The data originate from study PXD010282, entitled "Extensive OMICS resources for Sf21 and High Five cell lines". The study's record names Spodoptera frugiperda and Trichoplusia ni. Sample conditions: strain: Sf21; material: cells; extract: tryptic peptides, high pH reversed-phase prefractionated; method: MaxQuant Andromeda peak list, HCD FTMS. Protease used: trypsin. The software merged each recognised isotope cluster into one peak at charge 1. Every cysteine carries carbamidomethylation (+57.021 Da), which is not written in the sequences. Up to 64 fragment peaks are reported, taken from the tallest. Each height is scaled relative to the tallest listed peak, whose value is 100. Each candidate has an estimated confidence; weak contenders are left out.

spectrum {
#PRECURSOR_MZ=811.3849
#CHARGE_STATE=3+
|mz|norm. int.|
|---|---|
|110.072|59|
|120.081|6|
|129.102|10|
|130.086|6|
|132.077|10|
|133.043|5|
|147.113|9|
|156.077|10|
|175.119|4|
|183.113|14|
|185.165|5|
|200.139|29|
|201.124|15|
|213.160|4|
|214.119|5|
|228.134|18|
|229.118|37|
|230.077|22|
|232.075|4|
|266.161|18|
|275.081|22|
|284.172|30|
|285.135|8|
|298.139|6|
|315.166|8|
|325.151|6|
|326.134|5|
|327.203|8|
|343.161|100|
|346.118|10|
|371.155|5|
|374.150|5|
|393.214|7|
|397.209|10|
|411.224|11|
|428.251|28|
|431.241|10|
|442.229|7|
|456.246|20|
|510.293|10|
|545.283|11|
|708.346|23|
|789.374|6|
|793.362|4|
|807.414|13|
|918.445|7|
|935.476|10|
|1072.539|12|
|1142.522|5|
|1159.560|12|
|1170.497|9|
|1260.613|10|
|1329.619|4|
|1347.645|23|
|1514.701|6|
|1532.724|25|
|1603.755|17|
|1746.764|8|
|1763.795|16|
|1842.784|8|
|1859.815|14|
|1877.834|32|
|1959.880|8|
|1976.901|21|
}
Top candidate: LDNLVNCAGQSTSHQVYNFHK
ID confidence: very high
Calculated mass: 2431.1339 Da
Mass error: -0.4 ppm
Explained intensity: 86%
Precursor neutral mass: 2431.133 Da
Residues whose order the peaks leave open: L1-D2, G9-Q10
What each peak is:
  147.113 y1
  284.172 y2
  431.241 y3
  545.283 y4
  708.346 y5
  807.414 y6
  935.476 y7
  1072.539 y8
  1159.560 y9
  1260.613 y10
  1347.645 y11
  1532.724 y13
  1603.755 y14
  1763.795 y15
  1877.834 y16
  1976.901 y17
  229.118 b2
  343.161 b3
  456.246 b4
  129.102 y1-H2O
  130.086 y1-NH3
  266.161 y2-H2O
  918.445 y7-NH3
  1514.701 y13-H2O
  1746.764 y15-NH3
  1859.815 y16-H2O
  1959.880 y17-NH3
  325.151 b3-H2O
  326.134 b3-NH3
  201.124 a2
  315.166 a3
  428.251 a4
  185.165 int. LV-CO
  200.139 int. NL-CO
  213.160 int. LV
  214.119 int. VN
  228.134 int. NL
  230.077 int. DN
  232.075 int. CA
  275.081 int. NC
  285.135 int. FH
  327.203 int. NLV
  346.118 int. NCA
  374.150 int. VNC
  442.229 int. DNLV
  110.072 immonium H
  120.081 immonium F
  133.043 immonium C(cam)